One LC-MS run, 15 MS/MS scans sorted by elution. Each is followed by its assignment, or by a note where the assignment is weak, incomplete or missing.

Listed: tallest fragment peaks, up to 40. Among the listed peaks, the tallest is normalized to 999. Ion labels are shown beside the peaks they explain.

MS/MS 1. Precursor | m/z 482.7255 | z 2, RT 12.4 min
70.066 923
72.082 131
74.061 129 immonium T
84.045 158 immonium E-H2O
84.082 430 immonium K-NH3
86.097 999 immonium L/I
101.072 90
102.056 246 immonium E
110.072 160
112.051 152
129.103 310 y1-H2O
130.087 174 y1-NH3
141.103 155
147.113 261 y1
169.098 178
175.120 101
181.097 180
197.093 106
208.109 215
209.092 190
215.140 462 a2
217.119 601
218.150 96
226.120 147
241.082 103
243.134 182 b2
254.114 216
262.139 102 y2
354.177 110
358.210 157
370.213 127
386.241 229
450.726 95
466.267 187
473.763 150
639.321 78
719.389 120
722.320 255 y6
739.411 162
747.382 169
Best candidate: LETTEEDK
Posterior probability: 0.45

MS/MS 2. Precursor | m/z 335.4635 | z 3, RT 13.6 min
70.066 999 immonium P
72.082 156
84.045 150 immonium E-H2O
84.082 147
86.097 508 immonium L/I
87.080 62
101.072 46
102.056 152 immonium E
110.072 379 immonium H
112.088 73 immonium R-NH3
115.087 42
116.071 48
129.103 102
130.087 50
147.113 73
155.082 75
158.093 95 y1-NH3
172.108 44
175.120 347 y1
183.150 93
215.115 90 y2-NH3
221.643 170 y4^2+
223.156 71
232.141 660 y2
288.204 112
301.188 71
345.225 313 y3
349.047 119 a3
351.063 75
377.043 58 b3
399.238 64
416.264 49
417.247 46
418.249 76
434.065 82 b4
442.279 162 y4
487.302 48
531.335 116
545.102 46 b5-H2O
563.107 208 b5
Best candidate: ADHGEPIGR with an iron(III) ion in place of three protons (+52.911 Da) (unlocalised)
Posterior probability: 0.90

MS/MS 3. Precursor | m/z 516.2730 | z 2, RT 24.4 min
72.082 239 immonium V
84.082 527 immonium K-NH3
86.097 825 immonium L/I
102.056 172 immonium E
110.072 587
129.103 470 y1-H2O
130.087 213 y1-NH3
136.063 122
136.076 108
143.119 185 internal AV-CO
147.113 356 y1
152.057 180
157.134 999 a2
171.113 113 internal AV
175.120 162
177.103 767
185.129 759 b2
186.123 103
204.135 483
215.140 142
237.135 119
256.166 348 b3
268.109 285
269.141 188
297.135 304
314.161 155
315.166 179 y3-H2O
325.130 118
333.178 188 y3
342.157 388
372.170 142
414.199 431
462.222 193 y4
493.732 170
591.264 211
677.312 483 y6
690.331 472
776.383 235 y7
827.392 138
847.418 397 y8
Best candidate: ALAVSQEADK
Posterior probability: 0.99
Mass error: +1.9 ppm
Bond coverage: 6 of 9
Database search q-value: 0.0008
Organism: Homo sapiens
Order taken from the database: A1-L2, S5-Q6, A8-D9

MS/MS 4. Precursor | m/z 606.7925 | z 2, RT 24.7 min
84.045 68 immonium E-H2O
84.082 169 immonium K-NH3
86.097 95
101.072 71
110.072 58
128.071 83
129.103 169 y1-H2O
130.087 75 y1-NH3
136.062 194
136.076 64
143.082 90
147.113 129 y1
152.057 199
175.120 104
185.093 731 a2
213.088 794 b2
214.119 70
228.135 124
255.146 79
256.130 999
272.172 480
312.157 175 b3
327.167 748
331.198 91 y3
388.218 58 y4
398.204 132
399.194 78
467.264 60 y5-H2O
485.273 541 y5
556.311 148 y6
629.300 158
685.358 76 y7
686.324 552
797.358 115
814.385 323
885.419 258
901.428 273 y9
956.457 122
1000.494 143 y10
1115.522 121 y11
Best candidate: PDVSEEAPGPSK
Posterior probability: 0.99
Mass error: +2.8 ppm
Bond coverage: 9 of 11
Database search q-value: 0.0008
Organism: Homo sapiens
Order taken from the database: S4-E5, P10-S11

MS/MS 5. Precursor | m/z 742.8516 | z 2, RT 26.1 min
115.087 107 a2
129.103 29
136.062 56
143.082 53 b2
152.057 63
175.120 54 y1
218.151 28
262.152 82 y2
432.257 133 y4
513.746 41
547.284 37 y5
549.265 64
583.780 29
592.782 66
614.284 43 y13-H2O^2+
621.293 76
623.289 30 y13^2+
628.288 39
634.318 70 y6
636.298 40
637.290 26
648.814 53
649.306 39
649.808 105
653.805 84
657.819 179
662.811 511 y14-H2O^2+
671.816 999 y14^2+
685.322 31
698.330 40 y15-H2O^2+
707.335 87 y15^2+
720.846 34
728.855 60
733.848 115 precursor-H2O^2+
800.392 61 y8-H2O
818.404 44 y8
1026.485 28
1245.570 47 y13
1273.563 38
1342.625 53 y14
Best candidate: AAPEASGT(-h2o)PSSDAVSR
Posterior probability: 0.35
Lower-ranked matches: AAPE(-h2o)ASGTPSSDAVSR (0.30); AAPEAS(-h2o)GTPSSDAVSR (0.20)
These differ only in where the modification sits.
Organism: Homo sapiens

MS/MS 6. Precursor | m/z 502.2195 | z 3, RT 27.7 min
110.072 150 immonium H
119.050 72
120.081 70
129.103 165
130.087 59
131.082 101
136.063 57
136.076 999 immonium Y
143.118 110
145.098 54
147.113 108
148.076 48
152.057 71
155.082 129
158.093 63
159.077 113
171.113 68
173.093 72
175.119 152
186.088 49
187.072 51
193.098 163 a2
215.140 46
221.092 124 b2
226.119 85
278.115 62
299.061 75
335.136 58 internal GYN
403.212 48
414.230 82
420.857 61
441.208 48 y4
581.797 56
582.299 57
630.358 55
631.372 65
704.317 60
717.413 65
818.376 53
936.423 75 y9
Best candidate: YGYNAGEATHHAVD
Posterior probability: 0.55

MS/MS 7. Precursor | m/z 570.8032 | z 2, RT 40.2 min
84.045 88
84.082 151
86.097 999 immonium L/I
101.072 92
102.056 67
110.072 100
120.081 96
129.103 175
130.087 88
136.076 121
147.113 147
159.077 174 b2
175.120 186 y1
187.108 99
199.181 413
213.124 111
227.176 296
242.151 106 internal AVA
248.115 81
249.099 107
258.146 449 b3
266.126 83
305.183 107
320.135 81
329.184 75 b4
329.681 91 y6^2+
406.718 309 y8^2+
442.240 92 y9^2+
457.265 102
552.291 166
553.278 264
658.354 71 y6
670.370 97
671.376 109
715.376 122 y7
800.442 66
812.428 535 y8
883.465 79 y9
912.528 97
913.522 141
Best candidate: SAVAPGPSALDR
Posterior probability: 0.99
Mass error: -1.4 ppm
Bond coverage: 6 of 11
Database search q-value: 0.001
Organism: Homo sapiens
Order taken from the database: S1-A2, P7-D11

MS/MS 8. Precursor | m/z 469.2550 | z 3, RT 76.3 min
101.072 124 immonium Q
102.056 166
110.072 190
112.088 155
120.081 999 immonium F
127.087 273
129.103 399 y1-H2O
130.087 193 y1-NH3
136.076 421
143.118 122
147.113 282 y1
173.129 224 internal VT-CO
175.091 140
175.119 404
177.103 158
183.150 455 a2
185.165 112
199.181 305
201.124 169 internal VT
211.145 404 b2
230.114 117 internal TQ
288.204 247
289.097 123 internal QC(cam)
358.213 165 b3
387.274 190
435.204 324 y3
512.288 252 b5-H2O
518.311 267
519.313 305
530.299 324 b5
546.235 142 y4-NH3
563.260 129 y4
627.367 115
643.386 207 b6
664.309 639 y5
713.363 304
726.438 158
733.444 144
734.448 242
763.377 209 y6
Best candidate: PLFTALVTQC(cam)QK
Posterior probability: 0.99
Mass error: -0.2 ppm
Bond coverage: 8 of 11
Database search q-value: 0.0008
Organism: Homo sapiens
Order taken from the database: P1-L2, T4-A5, C10-Q11

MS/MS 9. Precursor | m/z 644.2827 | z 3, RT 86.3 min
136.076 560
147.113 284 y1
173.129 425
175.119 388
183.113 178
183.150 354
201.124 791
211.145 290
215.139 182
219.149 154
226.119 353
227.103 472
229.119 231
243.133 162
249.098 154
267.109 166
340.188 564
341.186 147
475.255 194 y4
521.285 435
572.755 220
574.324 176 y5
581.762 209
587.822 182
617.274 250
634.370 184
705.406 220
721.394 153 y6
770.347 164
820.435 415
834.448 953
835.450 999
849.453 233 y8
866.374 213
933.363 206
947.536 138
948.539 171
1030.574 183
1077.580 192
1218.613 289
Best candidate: EFLPEGQDIGAFVAEQK, carrying an iron(III) ion in place of three protons (+52.911 Da) at an undetermined site
Posterior probability: 0.40

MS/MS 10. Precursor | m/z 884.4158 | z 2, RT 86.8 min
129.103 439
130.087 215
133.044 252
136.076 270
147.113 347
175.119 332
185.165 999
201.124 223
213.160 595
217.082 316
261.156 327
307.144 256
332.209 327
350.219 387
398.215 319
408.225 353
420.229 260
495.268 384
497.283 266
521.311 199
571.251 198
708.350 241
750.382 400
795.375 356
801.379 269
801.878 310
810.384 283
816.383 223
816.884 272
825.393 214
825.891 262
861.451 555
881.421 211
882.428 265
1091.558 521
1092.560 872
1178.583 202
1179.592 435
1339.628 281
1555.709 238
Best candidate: not identified

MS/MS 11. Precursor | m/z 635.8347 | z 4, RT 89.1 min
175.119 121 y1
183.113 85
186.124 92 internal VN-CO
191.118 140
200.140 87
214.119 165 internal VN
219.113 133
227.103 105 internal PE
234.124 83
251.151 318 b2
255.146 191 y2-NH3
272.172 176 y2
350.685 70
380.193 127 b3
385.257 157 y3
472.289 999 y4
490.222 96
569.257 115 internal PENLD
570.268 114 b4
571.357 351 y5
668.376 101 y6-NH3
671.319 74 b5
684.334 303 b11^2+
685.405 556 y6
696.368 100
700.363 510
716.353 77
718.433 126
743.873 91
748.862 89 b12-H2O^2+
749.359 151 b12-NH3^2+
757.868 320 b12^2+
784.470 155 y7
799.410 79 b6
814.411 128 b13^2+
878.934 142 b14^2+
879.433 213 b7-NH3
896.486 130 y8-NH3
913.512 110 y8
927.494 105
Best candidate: LHEW(kyn)TKPENLDFIEVNVSLPR
Posterior probability: 0.90
Mass error: +1.0 ppm
Bond coverage: 15 of 20
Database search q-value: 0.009
Organism: Homo sapiens
Order taken from the database: L1-H2, P7-D11

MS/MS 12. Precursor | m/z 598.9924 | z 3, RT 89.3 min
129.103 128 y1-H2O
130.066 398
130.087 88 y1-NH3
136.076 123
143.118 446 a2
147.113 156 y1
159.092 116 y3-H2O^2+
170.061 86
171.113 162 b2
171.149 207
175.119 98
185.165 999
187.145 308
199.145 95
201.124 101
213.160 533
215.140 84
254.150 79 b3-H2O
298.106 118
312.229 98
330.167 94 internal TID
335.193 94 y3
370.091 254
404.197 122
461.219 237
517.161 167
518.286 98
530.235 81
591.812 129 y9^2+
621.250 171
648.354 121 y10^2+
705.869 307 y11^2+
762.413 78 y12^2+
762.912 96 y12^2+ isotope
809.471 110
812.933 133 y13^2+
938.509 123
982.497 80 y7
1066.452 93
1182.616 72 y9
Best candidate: GITIDISLWKFE(cam)TSK
Posterior probability: 0.45
Lower-ranked matches: GITIDISLWK(cam)FETSK (0.30)
These differ only in where the modification sits.

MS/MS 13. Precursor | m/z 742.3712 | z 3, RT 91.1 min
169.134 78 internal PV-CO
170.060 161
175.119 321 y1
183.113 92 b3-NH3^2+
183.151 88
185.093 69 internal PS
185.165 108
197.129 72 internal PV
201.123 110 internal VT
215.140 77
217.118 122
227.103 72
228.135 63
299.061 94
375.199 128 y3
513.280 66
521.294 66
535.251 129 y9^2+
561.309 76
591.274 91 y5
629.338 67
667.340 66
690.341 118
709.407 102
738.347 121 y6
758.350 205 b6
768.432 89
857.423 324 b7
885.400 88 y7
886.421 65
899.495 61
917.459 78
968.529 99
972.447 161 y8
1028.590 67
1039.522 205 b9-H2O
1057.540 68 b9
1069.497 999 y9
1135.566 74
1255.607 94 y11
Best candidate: (cam)-KPVTDC(cam)VISVPSFFTDAER
Posterior probability: 0.65

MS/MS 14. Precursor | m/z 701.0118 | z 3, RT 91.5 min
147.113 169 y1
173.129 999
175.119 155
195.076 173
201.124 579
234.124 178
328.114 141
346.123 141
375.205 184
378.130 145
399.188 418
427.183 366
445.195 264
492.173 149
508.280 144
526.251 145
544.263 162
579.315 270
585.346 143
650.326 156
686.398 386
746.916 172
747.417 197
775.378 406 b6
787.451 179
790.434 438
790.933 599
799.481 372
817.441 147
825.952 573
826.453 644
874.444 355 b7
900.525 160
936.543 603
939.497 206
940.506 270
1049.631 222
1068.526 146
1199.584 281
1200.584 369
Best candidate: RFNIDEVLQEWEAEHGK as its M+1 isotope
Posterior probability: 0.35

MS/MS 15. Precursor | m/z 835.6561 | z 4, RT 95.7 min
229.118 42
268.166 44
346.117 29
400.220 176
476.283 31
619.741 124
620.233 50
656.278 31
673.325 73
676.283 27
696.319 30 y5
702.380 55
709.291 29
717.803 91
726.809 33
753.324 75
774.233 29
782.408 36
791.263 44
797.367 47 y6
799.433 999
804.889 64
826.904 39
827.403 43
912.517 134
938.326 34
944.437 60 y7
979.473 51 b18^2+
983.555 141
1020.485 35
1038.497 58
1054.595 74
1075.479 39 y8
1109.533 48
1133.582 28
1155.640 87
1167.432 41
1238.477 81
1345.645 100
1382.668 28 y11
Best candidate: PIIQSEYGAETIAGFHQDPPLMFTEEYQK
Posterior probability: 0.60

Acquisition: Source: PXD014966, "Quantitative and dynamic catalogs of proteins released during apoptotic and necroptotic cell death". The sample material stems from Homo sapiens. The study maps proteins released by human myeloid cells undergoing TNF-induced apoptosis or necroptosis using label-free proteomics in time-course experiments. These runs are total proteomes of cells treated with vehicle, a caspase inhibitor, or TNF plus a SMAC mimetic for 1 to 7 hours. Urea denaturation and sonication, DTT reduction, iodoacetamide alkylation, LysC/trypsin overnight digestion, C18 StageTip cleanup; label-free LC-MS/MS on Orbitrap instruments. The sample: time: 3 h; method: label-free. Protease for the digest: trypsin. Fragmentation method: HCD.